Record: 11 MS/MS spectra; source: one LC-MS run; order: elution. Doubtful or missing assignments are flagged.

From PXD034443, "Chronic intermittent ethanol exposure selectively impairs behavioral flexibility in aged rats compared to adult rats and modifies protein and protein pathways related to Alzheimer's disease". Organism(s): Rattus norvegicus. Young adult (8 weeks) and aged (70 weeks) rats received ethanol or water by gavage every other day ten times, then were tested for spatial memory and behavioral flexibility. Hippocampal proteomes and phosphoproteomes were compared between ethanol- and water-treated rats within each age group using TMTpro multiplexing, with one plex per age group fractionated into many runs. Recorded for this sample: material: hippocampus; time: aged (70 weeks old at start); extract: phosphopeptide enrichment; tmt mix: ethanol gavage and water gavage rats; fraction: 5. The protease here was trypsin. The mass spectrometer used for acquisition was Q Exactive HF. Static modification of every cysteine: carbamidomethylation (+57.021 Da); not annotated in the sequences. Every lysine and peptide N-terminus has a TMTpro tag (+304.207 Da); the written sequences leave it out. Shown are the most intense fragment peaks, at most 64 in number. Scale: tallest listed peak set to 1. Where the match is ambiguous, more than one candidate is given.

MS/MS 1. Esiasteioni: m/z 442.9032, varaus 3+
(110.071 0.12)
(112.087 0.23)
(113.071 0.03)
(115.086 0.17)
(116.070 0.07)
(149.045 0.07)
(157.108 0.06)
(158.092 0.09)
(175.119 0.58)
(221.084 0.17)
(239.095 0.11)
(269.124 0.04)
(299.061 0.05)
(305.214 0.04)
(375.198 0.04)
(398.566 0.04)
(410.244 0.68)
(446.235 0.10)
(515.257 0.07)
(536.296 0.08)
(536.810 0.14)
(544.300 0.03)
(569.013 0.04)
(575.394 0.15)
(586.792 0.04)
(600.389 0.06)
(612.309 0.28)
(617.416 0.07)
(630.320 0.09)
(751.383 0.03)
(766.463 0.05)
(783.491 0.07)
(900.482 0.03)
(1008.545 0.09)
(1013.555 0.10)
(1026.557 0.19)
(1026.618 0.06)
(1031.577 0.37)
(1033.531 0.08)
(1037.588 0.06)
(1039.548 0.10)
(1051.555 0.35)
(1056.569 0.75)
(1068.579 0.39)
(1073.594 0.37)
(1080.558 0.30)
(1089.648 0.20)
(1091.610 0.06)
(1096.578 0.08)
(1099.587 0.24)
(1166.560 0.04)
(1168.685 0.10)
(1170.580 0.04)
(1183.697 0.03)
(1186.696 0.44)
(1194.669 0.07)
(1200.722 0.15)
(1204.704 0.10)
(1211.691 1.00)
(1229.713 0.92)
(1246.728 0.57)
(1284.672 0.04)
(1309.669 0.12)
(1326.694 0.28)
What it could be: {"RRPS(+79.97)AAER": "90%"}
Formula: C45[13C]7H93N18[15N]2O18P | Matched intensity: 23% | From protein: calcium/calmodulin-dependent protein kinase (Camk2b, G3V9G3) | Organism: Rattus norvegicus
Identified fragments: y1 = 175.119, y3 = 375.198, y4 = 446.235, b2 = 617.416, y1-H2O = 157.108, y1-NH3 = 158.092, y5-H3PO4 = 515.257, y6-H3PO4 = 612.309, b2-NH3 = 600.389, b4-H3PO4 = 783.491, precursor-H3PO4^3 = 410.244, precursor = 1326.694, imm. R-NH3 = 112.087, whole tag = 305.214

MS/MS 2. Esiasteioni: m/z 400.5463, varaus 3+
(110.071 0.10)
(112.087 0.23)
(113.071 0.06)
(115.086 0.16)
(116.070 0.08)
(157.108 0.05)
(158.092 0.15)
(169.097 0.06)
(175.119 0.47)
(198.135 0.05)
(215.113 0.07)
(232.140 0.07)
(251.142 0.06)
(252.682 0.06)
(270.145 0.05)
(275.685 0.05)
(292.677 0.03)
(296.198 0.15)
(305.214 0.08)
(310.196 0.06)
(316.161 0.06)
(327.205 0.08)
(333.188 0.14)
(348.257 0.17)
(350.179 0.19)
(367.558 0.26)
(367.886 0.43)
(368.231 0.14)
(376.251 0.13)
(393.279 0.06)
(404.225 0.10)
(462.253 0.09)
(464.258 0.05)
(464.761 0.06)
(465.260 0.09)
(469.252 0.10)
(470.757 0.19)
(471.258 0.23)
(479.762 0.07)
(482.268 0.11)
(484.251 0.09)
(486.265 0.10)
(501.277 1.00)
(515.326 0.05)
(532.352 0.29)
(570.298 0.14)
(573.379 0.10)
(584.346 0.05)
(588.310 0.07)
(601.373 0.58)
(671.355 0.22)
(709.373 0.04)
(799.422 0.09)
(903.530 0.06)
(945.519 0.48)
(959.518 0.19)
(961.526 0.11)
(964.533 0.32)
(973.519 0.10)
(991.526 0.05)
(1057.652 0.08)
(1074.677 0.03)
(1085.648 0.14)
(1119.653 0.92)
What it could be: {"ARS(+79.97)PASAR": "90%"}
Formula: C40[13C]7H84N15[15N]2O17P | Matched intensity: 46% | From protein: DEAH-box helicase 37 (Dhx37, A0ABK0LZ73) | Organism: Rattus norvegicus
Identified fragments: y1 = 175.119, y3 = 333.188, y4 = 404.225, y5 = 501.277, y5^2 = 251.142, b1 = 376.251, b2 = 532.352, b3^2 = 350.179, y1-H2O = 157.108, y1-NH3 = 158.092, y3-NH3 = 316.161, y5-NH3 = 484.251, y6-H3PO4 = 570.298, b2-NH3 = 515.326, b3-H3PO4 = 601.373, a1 = 348.257, a3 = 671.355, precursor-H3PO4^3 = 367.886, int(PA) = 169.097, imm. R-NH3 = 112.087, whole tag = 305.214

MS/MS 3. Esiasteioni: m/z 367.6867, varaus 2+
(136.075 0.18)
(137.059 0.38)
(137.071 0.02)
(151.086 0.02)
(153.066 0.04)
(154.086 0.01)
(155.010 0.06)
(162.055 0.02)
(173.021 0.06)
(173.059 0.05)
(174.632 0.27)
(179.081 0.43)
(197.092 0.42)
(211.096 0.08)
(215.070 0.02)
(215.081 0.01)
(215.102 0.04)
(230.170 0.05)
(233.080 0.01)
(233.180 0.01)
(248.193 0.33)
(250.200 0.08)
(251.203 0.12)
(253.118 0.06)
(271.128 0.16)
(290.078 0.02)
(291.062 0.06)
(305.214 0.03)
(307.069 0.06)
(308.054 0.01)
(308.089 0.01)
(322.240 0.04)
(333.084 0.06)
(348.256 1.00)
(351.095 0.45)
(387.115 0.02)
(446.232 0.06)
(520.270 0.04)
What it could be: unknown

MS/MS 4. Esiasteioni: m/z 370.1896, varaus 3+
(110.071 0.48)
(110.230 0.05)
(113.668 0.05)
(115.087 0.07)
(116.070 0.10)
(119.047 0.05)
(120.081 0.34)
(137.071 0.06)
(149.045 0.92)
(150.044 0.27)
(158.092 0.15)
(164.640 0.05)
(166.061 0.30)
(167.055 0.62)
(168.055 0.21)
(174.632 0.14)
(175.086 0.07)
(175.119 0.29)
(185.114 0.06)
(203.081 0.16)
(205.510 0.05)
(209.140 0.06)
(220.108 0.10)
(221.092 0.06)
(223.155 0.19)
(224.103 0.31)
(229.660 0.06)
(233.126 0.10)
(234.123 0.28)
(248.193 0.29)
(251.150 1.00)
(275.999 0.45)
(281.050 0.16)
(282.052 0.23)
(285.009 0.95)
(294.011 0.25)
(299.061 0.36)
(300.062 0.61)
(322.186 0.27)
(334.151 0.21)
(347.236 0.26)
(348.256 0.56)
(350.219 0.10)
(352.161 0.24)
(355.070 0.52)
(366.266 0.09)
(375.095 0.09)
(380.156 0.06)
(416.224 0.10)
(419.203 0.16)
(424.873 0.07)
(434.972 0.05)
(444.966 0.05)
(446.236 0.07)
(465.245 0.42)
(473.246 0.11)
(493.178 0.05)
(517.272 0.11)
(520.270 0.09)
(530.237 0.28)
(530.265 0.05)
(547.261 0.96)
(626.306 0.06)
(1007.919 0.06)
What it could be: no confident match

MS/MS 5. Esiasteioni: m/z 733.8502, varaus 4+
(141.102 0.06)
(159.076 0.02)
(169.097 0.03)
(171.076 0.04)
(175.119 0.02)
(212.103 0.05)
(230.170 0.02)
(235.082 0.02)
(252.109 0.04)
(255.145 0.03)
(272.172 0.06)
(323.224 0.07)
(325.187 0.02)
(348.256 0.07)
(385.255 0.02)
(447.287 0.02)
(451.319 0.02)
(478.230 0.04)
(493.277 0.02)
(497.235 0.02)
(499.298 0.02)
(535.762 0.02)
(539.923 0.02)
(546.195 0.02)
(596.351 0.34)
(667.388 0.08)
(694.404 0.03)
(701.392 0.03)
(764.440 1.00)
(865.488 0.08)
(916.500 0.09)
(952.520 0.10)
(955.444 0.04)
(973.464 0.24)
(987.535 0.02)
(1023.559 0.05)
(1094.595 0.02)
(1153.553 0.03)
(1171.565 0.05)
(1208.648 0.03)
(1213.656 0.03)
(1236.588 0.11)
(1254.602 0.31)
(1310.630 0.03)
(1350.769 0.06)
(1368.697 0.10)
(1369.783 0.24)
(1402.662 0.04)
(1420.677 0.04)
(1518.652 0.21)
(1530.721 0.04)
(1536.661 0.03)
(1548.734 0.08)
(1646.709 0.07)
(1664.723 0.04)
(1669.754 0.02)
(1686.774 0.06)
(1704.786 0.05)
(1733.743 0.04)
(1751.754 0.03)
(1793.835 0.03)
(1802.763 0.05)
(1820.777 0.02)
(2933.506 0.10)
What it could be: {"NHDSSQPTT(+79.97)PSQSSAASTPAPNLPR": "90%", "NHDSSQPTTPS(+79.97)QSSAASTPAPNLPR": "5%"}
The site of the modification is ambiguous.
Formula: C112[13C]7H192N35[15N]2O47P | Matched intensity: 65% | From protein: Multivesicular body subunit 12B (Mvb12b, A0ABK0L6V2) | Organism: Rattus norvegicus
Identified fragments for the leading candidate: y1 = 175.119, y2 = 272.172, y3 = 385.255, y4 = 499.298, y5 = 596.351, y6 = 667.388, y7 = 764.440, y8 = 865.488, y9 = 952.520, y10 = 1023.559, y11 = 1094.595, b6 = 973.464, b7^2 = 535.762, b8 = 1171.565, b11 = 1536.661, b12 = 1664.723, b13 = 1751.754, y2-NH3 = 255.145, b6-H2O^2 = 478.230, b8-H2O = 1153.553, b9-H3PO4 = 1254.602, b11-H2O = 1518.652, b12-H2O = 1646.709, b13-H2O = 1733.743, b14-H2O = 1820.777, int(PA-CO) = 141.102, int(SA) = 159.076, int(PA) = 169.097, int(PN) = 212.103, int(PNL) = 325.187, int(PAPNL) = 493.277

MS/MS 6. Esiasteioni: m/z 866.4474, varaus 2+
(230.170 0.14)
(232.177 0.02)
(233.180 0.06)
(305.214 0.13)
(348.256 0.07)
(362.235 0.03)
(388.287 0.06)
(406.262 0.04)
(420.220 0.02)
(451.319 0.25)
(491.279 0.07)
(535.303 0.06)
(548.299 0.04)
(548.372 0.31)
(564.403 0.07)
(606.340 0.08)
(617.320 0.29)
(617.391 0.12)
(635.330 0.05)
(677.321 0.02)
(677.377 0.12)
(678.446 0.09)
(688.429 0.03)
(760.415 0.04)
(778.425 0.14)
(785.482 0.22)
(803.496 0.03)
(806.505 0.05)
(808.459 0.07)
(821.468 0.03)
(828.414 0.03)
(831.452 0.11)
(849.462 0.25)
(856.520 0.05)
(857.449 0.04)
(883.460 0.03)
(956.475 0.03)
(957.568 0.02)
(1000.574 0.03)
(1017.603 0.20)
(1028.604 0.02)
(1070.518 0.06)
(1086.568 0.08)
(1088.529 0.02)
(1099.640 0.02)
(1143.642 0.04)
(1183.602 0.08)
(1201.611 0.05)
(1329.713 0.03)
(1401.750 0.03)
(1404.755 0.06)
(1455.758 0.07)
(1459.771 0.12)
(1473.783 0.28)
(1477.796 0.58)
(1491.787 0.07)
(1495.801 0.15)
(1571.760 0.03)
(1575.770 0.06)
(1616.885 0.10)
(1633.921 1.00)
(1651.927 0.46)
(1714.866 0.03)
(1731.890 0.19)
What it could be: no peptide assigned

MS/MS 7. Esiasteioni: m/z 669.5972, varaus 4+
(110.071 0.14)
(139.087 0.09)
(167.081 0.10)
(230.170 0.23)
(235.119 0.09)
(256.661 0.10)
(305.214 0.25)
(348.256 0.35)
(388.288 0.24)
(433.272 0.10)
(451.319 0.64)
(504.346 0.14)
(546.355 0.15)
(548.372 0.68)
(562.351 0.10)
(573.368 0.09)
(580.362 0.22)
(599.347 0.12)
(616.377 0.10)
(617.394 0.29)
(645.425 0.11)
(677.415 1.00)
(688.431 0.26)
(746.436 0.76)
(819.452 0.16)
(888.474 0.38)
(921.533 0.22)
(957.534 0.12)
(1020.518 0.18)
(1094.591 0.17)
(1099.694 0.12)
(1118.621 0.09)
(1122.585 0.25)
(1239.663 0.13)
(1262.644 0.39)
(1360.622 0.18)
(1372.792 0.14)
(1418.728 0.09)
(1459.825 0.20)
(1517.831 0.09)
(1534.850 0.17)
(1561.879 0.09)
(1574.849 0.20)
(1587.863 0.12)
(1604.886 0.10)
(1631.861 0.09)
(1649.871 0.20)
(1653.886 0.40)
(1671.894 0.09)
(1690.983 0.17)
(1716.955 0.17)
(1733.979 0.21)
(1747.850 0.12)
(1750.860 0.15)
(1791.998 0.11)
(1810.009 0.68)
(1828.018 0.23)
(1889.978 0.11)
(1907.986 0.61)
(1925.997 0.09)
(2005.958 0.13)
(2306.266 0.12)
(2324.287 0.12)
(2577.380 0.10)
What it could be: {"SS(+79.97)PSTGSLDSGSESKEK": "60%", "S(+79.97)SPSTGSLDSGSESKEK": "10%", "SSPS(+79.97)TGSLDSGSESKEK": "10%", "SSPST(+79.97)GSLDSGSESKEK": "5%"}
The site of the modification is ambiguous.
From protein: Arf-GAP with coiled-coil, ANK repeat and PH domain-containing protein 2 (Acap2, Q5FVC7) | Organism: Rattus norvegicus
Identified fragments for the leading candidate: y1 = 451.319, y2 = 580.362, y4 = 1099.694, y7 = 1372.792, y8 = 1459.825, y9 = 1574.849, y2-H2O = 562.351, whole tag = 305.214

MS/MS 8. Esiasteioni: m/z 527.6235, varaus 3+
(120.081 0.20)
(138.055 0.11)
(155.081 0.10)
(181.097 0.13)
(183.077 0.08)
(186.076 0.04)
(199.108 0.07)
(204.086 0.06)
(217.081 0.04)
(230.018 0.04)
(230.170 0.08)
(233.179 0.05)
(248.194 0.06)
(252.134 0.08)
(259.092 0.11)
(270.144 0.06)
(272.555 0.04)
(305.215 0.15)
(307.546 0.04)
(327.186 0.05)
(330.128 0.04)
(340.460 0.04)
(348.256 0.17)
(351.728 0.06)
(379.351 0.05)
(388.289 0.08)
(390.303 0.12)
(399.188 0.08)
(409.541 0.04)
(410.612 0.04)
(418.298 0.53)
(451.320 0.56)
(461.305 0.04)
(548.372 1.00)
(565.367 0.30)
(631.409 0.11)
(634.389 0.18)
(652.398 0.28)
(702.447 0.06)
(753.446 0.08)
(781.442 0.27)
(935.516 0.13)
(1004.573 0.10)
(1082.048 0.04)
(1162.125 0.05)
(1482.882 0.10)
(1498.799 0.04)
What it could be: {"IFSEAT(+79.97)PK": "98%"}
Formula: C57[13C]14H116N11[15N]4O22P | Matched intensity: 66% | From protein: NAD-dependent protein deacetylase sirtuin-2 (Sirt2, Q5RJQ4) | Organism: Rattus norvegicus
Identified fragments: y1 = 451.320, y2 = 548.372, b1 = 418.298, b2 = 565.367, b3 = 652.398, b4 = 781.442, y3-H3PO4 = 631.409, y4-H3PO4 = 702.447, y4-H3PO4^2 = 351.728, b3-H2O = 634.389, b6-H3PO4 = 935.516, a1 = 390.303, a4 = 753.446, int(SE) = 217.081, imm. F = 120.081, whole tag = 305.215

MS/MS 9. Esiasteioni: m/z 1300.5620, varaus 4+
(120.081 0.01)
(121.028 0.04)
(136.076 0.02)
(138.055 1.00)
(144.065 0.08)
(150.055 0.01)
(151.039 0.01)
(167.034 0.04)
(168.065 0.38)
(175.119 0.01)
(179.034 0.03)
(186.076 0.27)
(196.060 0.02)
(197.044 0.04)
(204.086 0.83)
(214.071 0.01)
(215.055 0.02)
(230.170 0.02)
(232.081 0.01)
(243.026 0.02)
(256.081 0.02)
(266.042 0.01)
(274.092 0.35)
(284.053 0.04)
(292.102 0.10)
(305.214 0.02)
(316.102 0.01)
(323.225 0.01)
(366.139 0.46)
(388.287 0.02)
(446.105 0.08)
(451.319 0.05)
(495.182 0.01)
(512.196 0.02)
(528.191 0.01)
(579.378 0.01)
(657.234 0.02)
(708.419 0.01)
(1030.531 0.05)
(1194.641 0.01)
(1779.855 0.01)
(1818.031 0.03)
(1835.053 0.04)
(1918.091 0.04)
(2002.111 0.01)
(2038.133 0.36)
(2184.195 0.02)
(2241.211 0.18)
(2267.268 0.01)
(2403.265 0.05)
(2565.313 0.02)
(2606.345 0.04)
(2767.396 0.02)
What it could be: no peptide assigned

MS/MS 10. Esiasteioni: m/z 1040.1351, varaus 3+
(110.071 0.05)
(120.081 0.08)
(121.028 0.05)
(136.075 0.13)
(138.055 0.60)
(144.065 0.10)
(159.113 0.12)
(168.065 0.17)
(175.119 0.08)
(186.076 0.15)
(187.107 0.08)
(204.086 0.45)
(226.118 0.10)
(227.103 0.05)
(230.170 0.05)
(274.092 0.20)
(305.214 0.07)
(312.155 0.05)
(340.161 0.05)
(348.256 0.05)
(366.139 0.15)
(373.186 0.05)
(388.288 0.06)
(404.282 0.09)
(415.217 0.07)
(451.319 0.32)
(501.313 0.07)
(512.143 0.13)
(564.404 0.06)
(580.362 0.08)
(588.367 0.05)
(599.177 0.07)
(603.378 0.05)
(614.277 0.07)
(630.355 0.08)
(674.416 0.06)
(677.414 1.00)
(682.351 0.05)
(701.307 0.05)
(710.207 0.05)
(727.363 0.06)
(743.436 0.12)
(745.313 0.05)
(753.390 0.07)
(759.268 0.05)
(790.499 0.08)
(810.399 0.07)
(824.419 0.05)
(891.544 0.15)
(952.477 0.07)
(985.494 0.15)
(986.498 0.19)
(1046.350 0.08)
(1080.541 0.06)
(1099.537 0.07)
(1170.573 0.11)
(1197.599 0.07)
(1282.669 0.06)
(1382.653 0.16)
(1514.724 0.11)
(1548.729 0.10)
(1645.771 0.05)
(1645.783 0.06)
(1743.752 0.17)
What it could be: unassigned

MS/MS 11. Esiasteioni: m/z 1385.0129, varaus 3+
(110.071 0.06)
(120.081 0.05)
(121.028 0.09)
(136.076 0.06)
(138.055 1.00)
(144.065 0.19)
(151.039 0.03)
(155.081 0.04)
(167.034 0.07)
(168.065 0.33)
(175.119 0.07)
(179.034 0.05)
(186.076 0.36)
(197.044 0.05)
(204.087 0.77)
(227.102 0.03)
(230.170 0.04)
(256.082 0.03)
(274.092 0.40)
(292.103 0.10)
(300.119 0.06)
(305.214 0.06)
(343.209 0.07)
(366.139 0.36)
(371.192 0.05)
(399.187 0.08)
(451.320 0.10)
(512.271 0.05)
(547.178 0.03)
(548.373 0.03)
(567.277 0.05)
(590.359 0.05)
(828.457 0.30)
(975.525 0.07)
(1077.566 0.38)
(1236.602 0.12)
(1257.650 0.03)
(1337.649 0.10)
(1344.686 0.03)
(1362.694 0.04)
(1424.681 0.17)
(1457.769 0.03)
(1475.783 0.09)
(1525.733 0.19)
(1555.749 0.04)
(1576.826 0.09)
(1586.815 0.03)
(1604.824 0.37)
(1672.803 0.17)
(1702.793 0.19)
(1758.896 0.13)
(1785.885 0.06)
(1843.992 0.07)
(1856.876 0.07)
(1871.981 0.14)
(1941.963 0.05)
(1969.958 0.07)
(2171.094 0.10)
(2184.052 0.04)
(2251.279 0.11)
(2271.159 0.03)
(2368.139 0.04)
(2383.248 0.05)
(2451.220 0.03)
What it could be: {"REPSYAS(+79.97)PTSLEPGLPSDVLFTSTCTFPSSTLPAR": "85%", "REPS(+79.97)YASPTSLEPGLPSDVLFTSTCTFPSSTLPAR": "5%"}
The site of the modification is ambiguous.
Formula: C174[13C]7H284N43[15N]2O62PS | Matched intensity: 44% | From protein: Signal-induced proliferation-associated 1 like 3 (Sipa1l3, F1LYG2) | Organism: Rattus norvegicus
Identified fragments for the leading candidate: y1 = 175.119, y3 = 343.209, y8 = 828.457, y9 = 975.525, y11 = 1236.602, y12 = 1337.649, y13 = 1424.681, y14 = 1525.733, y15 = 1672.803, y16 = 1785.885, y20 = 2184.052, y23 = 2451.220, b2 = 590.359, b12 = 1702.793, b14 = 1856.876, b15 = 1969.958, b19 = 2368.139, b7-H3PO4 = 1077.566, b10-H3PO4 = 1362.694, b11-H3PO4 = 1475.783, b11-H2O = 1555.749, b12-H3PO4 = 1604.824, b14-H3PO4 = 1758.896, b15-H3PO4 = 1871.981, b18-H3PO4 = 2171.094, b20-H3PO4 = 2383.248, a15 = 1941.963, int(PSD) = 300.119, int(PSDV) = 399.187, int(PSDVL) = 512.271, int(PGLPSD) = 567.277, imm. F = 120.081, imm. Y = 136.076, whole tag = 305.214